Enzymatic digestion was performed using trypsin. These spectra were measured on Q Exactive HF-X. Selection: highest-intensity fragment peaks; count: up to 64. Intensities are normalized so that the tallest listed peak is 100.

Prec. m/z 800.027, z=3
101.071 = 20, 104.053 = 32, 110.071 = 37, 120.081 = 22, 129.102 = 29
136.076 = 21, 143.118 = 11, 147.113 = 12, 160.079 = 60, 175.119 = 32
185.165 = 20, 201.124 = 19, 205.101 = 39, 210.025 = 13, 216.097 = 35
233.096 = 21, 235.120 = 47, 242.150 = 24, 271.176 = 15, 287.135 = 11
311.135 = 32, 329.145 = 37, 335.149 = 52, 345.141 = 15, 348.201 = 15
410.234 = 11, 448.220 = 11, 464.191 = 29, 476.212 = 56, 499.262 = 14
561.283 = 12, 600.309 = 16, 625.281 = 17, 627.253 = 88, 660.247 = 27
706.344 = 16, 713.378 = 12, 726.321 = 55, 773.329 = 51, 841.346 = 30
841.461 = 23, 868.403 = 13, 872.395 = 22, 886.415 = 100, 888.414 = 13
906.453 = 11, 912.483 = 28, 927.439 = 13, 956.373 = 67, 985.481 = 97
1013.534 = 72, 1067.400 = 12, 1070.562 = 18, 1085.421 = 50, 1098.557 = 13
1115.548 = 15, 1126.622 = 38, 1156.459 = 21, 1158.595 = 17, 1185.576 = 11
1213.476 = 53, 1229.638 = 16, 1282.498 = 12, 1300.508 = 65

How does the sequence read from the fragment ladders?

The precursor has m/z 800.027 and charge 3+, which gives a neutral mass of 2397.059 Da.

y series, C-terminal residue first, counted from water plus a proton (19.018):
y1 175.119: +156.101 = R
y2 335.149: +160.030 = C(+57.02)
y3 464.191: +129.042 = E
y4 627.253: +163.062 = Y
y5 726.321: +99.068 = V
y6 841.346: +115.025 = D
y7 956.373: +115.027 = D
y8 1085.421: +129.048 = E
y9 1156.459: +71.038 = A
y10 1213.476: +57.017 = G
y11 1300.508: +87.032 = S
End of the y ladder to MH+: 1097.56 = a gap of unknown composition

With a proton (1.007) as the starting point, the b ladder from the N-terminus reads:
b ion 660.247: +659.240 = a gap of unknown composition
b ion 773.329: +113.082 = L/I
b ion 886.415: +113.086 = L/I
b ion 985.481: +99.066 = V
b ion 1098.557: +113.076 = L/I

Together the steps give (659.240 Da)LLVLSGAEDDVYEC(cam)R, with each open stretch written as its mass. I and L are not distinguished.

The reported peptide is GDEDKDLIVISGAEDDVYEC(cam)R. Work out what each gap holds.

GDEDKD accounts for the 659.240 gap (calc. 659.240).
The peptide's calculated mass is 2397.064 Da.

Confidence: very high, 99%
What each peak is:
* 175.12 = y1
* 335.15 = y2
* 464.19 = y3
* 627.25 = y4
* 726.32 = y5
* 841.35 = y6
* 956.37 = y7
* 1085.42 = y8
* 1156.46 = y9
* 1213.48 = y10
* 1300.51 = y11
* 927.44 = y16²⁺
* 660.25 = b6
* 773.33 = b7
* 886.42 = b8
* 985.48 = b9
* 1098.56 = b10
* 1067.40 = y8-H2O
* 1282.50 = y11-H2O
* 868.40 = b8-H2O
* 201.12 = IS internal
* 216.10 = SGA internal
* 345.14 = SGAE internal
* 136.08 = immonium Y